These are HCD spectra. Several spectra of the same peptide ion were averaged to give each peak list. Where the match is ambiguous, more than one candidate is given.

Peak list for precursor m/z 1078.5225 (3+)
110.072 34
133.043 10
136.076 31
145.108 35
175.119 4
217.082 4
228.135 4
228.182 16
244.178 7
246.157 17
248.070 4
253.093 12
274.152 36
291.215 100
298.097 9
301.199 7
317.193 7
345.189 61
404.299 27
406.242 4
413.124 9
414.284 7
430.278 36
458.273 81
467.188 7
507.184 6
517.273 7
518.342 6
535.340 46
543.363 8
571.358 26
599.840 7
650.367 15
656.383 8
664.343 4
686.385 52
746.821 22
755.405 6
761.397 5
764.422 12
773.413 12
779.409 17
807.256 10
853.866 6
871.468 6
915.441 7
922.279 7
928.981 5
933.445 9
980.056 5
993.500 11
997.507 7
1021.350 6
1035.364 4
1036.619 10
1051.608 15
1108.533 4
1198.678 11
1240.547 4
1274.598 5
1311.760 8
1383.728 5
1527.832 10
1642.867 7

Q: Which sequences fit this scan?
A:
1) (itraq4)-EALLDSC(cam)FC(cam)HDVDSELFK(itraq4)EDMLK(itraq4) | 0.99

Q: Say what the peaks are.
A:
291.215  y1
458.273  b3
345.189  b2
686.385  b5
535.340  y3
274.152  b1
430.278  a3
145.108  tag ion
110.072  imm(H)
404.299  y2
571.358  b4
746.821  b11^2+
246.157  a1
779.409  y5
650.367  y4
1051.608  y6
764.422  y10^2+
253.093  int. HD
773.413  b6
1198.678  y7
133.043  imm(C(cam))
1527.832  y10
933.445  b7
413.124  int. C(cam)HD
298.097  int. C(cam)H
543.363  a4
1311.760  y8
656.383  y8^2+
317.193  a2
915.441  b7-H2O
1642.867  y11
467.188  int. HDVD
997.507  y14^2+
517.273  int. K(itraq4)ED
599.840  y7^2+
853.866  b13^2+
755.405  b6-H2O
871.468  y12^2+
1274.598  y18^2+
761.397  y5-H2O
928.981  y13^2+
664.343  int. FK(itraq4)ED
1240.547  b9
217.082  int. SE
248.070  int. SC(cam)

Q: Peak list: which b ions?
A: b1, b2, b3, b4, b5, b6, b7, b9, b11 and b13.

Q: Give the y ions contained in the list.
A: y1, y2, y3, y4, y5, y6, y7, y8, y10, y11, y12, y13, y14 and y18.